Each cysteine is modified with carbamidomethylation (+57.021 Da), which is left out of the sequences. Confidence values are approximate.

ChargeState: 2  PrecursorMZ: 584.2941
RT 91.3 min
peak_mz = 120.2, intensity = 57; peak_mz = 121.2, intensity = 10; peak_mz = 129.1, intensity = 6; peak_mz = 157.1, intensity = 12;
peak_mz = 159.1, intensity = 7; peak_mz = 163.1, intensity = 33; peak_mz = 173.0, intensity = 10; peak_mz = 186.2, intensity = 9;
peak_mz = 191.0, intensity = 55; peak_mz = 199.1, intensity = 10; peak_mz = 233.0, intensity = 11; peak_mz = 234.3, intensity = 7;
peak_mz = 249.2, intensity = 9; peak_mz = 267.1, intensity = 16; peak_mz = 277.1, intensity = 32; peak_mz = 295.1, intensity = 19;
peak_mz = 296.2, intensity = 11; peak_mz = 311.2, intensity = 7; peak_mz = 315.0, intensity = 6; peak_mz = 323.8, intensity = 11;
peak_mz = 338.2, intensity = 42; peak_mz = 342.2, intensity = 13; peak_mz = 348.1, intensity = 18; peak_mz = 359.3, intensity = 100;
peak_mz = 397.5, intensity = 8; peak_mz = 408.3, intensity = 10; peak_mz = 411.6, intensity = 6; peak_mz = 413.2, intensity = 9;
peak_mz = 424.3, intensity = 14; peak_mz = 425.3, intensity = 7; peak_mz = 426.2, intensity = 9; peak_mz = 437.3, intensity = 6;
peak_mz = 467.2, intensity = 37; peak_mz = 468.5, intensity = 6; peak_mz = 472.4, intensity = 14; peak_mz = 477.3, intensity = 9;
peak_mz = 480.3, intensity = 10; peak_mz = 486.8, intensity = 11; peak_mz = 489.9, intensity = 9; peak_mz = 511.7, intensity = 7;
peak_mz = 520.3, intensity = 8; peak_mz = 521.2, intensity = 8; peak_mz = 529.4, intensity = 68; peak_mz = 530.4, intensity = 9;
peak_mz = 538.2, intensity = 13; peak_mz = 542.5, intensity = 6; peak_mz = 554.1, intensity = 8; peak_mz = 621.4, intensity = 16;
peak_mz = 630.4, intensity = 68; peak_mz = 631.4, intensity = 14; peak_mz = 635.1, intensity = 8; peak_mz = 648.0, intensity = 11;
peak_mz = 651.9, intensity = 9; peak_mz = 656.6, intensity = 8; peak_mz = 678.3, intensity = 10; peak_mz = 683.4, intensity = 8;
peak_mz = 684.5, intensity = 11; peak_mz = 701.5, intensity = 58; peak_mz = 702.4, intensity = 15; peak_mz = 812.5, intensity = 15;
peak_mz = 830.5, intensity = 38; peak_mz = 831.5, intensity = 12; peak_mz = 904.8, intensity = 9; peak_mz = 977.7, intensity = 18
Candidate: (carb)-FFEATGLPSR 0.90
Modified residues: carbamylation on the N-terminus | Molecular formula: C53H78N14O16 | Theoretical neutral mass: 1166.5720 Da | Order not shown by the fragments: P8-R10
Ions assigned:
359.3 y_3
529.4 y_5
630.4 y_6
701.5 y_7
120.2 Imm-F
191.0 b_1
338.2 b_2
830.5 y_8
467.2 b_3
163.1 a_1
702.4 y_7 iso1
631.4 y_6 iso1
472.4 y_4
342.2 y_3-NH3
538.2 b_4
157.1 y_1-H2O
831.5 y_8 iso1
678.3 b_6-H2O
530.4 y_5 iso1
520.3 b_4-H2O
683.4 y_7-H2O

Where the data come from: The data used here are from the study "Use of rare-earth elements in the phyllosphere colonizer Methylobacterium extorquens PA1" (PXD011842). The origin of the sample is Methylorubrum extorquens PA1. Recorded for this sample: strain: PA1; material: bacterial cells. Digestion was done with trypsin. Acquired on Orbitrap Fusion with HCD. Fragment tolerance: 0.5 m/z.